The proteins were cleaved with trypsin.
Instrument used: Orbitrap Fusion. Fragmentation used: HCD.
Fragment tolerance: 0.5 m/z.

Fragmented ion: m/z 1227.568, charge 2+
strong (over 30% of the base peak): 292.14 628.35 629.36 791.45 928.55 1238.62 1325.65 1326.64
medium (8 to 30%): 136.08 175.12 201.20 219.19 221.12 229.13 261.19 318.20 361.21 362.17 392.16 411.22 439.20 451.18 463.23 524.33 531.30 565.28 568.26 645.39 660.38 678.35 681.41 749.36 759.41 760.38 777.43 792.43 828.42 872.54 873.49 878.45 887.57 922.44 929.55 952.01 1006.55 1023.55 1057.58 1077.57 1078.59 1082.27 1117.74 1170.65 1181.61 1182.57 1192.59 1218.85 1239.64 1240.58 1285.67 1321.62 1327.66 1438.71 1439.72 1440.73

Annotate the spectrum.
136.08: immonium Y | 221.12: b2+ | 261.19: y2+ | 292.14: b3+ | 411.22: a4+ | 439.20: b4+ | 451.18: y4+ | 524.33: a5+ | 565.28: y5+ | 660.38: y6-H2O+ | 678.35: y6+ | 681.41: b6+ | 749.36: y7+ | 828.42: b7+ | 878.45: y8+ | 887.57: y16++ | 952.01: y17++ | 1006.55: y9+ | 1077.57: y10+ | 1078.59: y10+ M+1 | 1082.27: y19++ | 1117.74: y20++ | 1192.59: y11+ | 1218.85: precursor-H2O++ | 1321.62: y12+

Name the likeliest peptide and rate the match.
GYAFIEFASFEDAKEALNSCNK
Probability: 99%
Could also be: n/a

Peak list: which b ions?
b2, b3, b4, b6 and b7.